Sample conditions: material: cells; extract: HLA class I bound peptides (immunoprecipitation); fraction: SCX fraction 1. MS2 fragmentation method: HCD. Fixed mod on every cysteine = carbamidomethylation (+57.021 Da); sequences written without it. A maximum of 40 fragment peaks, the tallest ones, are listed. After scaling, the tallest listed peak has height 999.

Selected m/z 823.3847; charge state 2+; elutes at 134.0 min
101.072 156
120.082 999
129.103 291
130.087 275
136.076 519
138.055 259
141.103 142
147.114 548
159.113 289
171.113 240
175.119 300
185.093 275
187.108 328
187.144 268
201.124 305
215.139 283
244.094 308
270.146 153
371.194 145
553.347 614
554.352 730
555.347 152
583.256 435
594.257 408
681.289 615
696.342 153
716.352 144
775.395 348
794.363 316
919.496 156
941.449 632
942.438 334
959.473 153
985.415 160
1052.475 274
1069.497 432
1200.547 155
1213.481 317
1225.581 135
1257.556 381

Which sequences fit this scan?
1. VSTTGMQFLSGCTEK (prob. 99%)

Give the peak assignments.
147.114 (y1), 594.257 (y5), 681.289 (y6), 794.363 (y7), 941.449 (y8), 1069.497 (y9), 1200.547 (y10), 1257.556 (y11), 187.108 (b2), 129.103 (y1-H2O), 130.087 (y1-NH3), 1052.475 (y9-NH3), 270.146 (b3-H2O), 371.194 (b4-H2O), 159.113 (a2), 201.124 (int LS), 101.072 (immonium Q), 120.082 (immonium F)

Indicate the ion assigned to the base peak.
Ion immonium F is the peak at m/z 120.082: the immonium ion of phenylalanine.

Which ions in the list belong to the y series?
y1, y5, y6, y7, y8, y9, y10 and y11.

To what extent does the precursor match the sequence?
Compared with the calculated m/z (823.3816), the error amounts to +3.7 ppm.

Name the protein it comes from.
PTB-containing, cubilin and LRP1-interacting protein (PID1, Q7Z2X4), residues 99 to 113.